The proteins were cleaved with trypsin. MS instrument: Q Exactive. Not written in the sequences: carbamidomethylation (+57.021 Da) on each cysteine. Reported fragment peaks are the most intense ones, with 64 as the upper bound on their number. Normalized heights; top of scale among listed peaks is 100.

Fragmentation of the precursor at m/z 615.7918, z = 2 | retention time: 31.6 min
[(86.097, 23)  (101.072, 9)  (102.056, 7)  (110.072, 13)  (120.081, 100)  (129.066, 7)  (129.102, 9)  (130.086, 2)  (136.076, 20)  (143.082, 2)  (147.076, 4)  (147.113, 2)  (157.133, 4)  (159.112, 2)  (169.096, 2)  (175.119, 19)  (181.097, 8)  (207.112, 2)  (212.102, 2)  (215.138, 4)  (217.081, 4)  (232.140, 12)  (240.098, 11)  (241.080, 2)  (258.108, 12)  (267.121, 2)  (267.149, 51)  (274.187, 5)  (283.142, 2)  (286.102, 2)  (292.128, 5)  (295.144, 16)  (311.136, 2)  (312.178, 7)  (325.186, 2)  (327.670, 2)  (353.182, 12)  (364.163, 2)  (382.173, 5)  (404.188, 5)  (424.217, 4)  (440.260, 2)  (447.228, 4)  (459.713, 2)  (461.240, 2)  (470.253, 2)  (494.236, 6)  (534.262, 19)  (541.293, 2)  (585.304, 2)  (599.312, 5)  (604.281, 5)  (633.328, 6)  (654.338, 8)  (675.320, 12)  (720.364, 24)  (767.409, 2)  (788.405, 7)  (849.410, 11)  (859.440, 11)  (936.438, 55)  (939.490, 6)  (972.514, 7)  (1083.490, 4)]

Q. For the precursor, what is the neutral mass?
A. The neutral mass is 1229.569 Da, from (m/z − 1.00728) × 2.

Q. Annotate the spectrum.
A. y1 +R (175.119); y4 +NAS (447.228); y5 +S (534.262); y6 +V (633.328); y7 +S (720.364); y8 +E (849.410); y9 +S (936.438); y10 +F (1083.490); b2 +FF (295.144); b3 +S (382.173); y9-H2O^2 (459.713); b3-H2O (364.163); a2 (267.149); int(SE) (217.081); Imm-E (102.056); Imm-F (120.081)

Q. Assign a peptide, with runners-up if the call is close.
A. FFSESVSNASR - 99%
Probably mixed in: EQLALAYEHR/2 at m/z 615.32, with b2 (258.108); y2 (312.178); y4 (604.281); y5 (675.320); y6 (788.405); y7 (859.440)